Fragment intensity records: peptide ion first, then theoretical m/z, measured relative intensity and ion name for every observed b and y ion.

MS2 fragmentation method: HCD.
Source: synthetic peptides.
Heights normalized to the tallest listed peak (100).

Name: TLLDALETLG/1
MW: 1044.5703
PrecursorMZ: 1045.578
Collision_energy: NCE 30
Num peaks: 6
215.139 65 b2
328.223 17 b3
443.250 35 b4
514.287 100 b5
627.371 33 b6
756.414 20 b7

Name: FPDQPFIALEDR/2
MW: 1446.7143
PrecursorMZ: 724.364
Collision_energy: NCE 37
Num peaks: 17
175.119 27 y1
245.128 20 b2
290.146 16 y2
360.155 16 b3
419.188 5 y3
480.761 2 y8^2
488.214 8 b4
532.273 8 y4
585.267 2 b5
603.310 26 y5
650.830 1 y11^2
716.394 16 y6
863.462 16 y7
960.515 100 y8
1088.573 11 y9
1203.600 20 y10
1300.653 3 y11

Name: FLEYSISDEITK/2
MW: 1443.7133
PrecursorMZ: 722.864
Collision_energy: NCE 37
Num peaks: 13
147.113 13 y1
248.160 49 y2
261.160 100 b2
361.245 24 y3
390.202 24 b3
490.287 28 y4
605.314 15 y5
692.346 57 y6
805.430 22 y7
892.462 41 y8
1055.526 29 y9
1184.568 22 y10
1297.652 2 y11

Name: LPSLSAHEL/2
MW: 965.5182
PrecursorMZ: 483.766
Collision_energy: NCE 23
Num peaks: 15
211.144 10 b2
261.145 2 y2
298.176 3 b3
353.698 2 b7^2
378.698 1 y7^2
398.203 2 y3
411.260 1 b4
418.219 15 b8^2
427.224 100 y8^2
469.241 2 y4
556.273 9 y5
669.357 4 y6
706.388 3 b7
756.389 25 y7
853.441 15 y8

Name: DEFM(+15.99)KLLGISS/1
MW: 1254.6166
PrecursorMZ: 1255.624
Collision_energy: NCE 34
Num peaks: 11
245.077 37 b2
392.145 93 b3
539.181 74 b4
589.356 5 y6
667.276 29 b5
717.451 24 y7
780.360 100 b6
893.444 42 b7
950.465 23 b8
1063.549 19 b9
1150.581 4 b10

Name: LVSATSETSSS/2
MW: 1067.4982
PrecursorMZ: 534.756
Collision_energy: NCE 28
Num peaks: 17
106.050 50 y1
193.082 100 y2
213.160 86 b2
280.114 12 y3
300.192 10 b3
371.229 5 b4
381.162 9 y4
472.277 10 b5
510.204 4 y5
597.236 5 y6
688.351 8 b7
698.284 5 y7
769.321 2 y8
789.399 8 b8
856.353 15 y9
876.431 8 b9
963.463 4 b10

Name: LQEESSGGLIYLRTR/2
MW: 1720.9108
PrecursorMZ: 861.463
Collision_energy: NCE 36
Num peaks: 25
175.119 54 y1
242.150 100 b2
276.167 100 y2
371.193 32 b3
432.268 4 y3
467.795 3 y7^2
496.306 4 y8^2
500.235 4 b4
524.817 11 y9^2
545.352 8 y4
568.333 4 y10^2
611.849 63 y11^2
676.370 42 y12^2
708.415 15 y5
740.891 32 y13^2
804.921 24 y14^2
821.499 10 y6
901.426 3 b9
991.605 3 y8
1048.626 16 y9
1135.658 11 y10
1222.690 14 y11
1351.733 7 y12
1446.759 8 b13
1480.775 8 y13

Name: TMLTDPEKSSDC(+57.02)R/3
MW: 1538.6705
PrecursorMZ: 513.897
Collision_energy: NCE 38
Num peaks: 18
175.119 14 y1
233.095 23 b2
335.150 100 y2
346.180 2 b3
376.671 12 y6^2
441.193 4 y7^2
450.177 1 y3
489.719 77 y8^2
537.209 12 y4
547.233 7 y9^2
562.254 1 b5
597.756 7 y10^2
624.241 62 y5
654.298 12 y11^2
752.336 40 y6
881.378 20 y7
978.431 54 y8
1093.458 7 y9

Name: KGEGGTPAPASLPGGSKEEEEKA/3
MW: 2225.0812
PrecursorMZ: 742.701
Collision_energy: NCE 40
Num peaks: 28
186.124 4 b2
218.150 19 y2
314.158 6 b7^2
315.166 7 b3
347.193 5 y3
349.677 3 b8^2
372.188 2 b4
398.203 12 b9^2
429.209 4 b5
433.722 3 b10^2
476.235 3 y4
477.238 1 b11^2
530.257 33 b6
532.249 3 y10^2
580.775 11 y11^2
605.278 6 y5
627.310 2 b7
698.347 100 b8
734.320 6 y6
795.400 1 b9
862.415 4 y7
866.437 10 b10
949.447 2 y8
953.469 15 b11
1006.469 4 y9
1063.490 8 y10
1066.553 4 b12
1160.543 25 y11

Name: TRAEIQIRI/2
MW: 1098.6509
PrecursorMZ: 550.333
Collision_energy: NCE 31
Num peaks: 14
132.102 13 y1
258.156 16 b2
288.203 13 y2
350.193 14 b6^2
458.236 35 b4
484.785 60 b8^2
499.809 11 y8^2
529.346 29 y4
571.320 30 b5
642.430 44 y5
699.378 52 b6
771.472 19 y6
812.462 24 b7
842.509 100 y7

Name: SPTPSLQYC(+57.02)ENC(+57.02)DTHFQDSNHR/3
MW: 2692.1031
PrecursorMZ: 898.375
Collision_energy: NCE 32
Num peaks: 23
175.119 17 y1
185.092 52 b2
286.140 24 b3
312.178 8 y2
383.193 4 b4
513.253 31 y4
520.736 12 y8^2
571.260 19 y9^2
628.280 16 y5
628.774 2 y10^2
756.338 29 y6
765.811 12 y12^2
830.332 15 y13^2
903.407 38 y7
910.347 29 y14^2
991.879 62 y15^2
1040.466 13 y8
1055.908 28 y16^2
1112.450 21 y17^2
1141.513 18 y9
1155.966 24 y18^2
1204.493 100 y19^2
1255.016 15 y20^2

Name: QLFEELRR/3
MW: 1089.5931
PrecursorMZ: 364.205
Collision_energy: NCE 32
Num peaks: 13
166.114 1 y2^2
175.119 33 y1
222.656 41 y3^2
242.150 5 b2
287.177 25 y4^2
331.220 1 y2
351.698 42 y5^2
425.233 100 y6^2
444.304 2 y3
458.748 2 b7^2
481.775 13 y7^2
573.347 3 y4
702.389 3 y5

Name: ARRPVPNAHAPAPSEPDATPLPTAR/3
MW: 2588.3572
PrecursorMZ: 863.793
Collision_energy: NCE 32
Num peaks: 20
175.119 23 y1
384.247 8 b3
444.257 15 y4
500.283 69 b9^2
535.802 77 b10^2
584.328 15 b11^2
619.847 38 b12^2
654.393 31 y6
676.346 23 y13^2
755.441 15 y7
760.391 8 y15^2
776.411 77 b15^2
826.478 85 y8
882.450 100 b17^2
1038.558 85 y10
1070.597 15 b10
1073.561 15 b21^2
1208.130 8 b24^2
1351.685 38 y13
1519.775 54 y15

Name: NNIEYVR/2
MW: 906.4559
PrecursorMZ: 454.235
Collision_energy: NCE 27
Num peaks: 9
175.119 13 y1
229.093 45 b2
274.187 11 y2
340.192 3 y5^2
342.177 10 b3
437.251 44 y3
566.293 100 y4
679.377 62 y5
793.420 7 y6